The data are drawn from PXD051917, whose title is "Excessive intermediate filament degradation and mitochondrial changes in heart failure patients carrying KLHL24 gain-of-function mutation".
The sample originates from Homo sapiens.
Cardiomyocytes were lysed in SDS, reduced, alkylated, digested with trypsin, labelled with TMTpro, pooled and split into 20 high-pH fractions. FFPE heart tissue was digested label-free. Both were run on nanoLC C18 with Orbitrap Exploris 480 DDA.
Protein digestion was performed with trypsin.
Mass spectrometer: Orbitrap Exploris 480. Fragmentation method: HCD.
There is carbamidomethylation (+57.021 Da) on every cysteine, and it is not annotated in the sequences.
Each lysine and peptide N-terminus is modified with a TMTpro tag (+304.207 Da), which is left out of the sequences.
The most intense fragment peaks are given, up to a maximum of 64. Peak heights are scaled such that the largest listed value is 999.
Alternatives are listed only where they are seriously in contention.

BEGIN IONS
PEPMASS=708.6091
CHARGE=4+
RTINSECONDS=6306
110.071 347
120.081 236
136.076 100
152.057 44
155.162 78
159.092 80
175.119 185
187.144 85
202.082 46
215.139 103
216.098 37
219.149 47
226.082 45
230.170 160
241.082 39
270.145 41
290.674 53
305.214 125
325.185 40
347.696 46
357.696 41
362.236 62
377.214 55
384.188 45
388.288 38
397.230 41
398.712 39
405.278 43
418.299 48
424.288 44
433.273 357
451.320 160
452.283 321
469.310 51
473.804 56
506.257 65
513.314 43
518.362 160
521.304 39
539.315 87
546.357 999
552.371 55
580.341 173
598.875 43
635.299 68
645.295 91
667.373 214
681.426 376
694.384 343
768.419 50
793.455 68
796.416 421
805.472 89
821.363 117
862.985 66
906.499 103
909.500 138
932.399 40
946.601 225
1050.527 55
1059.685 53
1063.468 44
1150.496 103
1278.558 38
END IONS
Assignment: FQNVNSVTIFVQSNQGEEETTR
P(correct): 0.99
Mods: only the fixed ones
Chemical formula: C115[13C]7H192N32[15N]2O43
Theoretical neutral mass: 2830.4058 Da
Share of listed intensity explained: 26%
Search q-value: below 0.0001
Taxon: Homo sapiens
Order taken from the database: N5-V11, N14-Q15, G16-E17
Peak assignments: 120.081 imm(F), 175.119 y1, 305.214 tag ion, 377.214 y3, 424.288 a1, 452.283 b1, 506.257 y4, 580.341 b2, 635.299 y5, 694.384 b3, 793.455 b4, 821.363 y7, 932.399 y8-NH3, 1063.468 y9, 1150.496 y10, 1278.558 y11